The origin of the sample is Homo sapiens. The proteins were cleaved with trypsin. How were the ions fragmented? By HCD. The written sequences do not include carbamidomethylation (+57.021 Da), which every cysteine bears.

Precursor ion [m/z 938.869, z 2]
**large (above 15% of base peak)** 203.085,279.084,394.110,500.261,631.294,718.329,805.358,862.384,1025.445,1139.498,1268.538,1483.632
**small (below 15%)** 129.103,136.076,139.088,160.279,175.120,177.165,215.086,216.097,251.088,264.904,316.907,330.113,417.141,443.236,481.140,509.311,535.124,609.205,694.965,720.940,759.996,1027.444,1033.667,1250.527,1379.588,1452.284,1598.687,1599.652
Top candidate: M[Oxidation]MDSQENYGSSMGGPNR (55%) or MM[Oxidation]DSQENYGSSMGGPNR (40%)
Taxon: Homo sapiens
Fragment assignments, taking the likeliest candidate:
  136.076 Y immonium
  175.120 y1
  215.086 b2-CH4SO
  216.097 int. SQ
  251.088 a2
  279.084 b2
  330.113 b3-CH4SO
  394.110 b3
  443.236 y4
  481.140 b4
  500.261 y5
  609.205 b5
  631.294 y6
  718.329 y7
  805.358 y8
  862.384 y9
  1025.445 y10
  1139.498 y11
  1250.527 y12-H2O
  1268.538 y12
  1379.588 y13-NH3
  1483.632 y14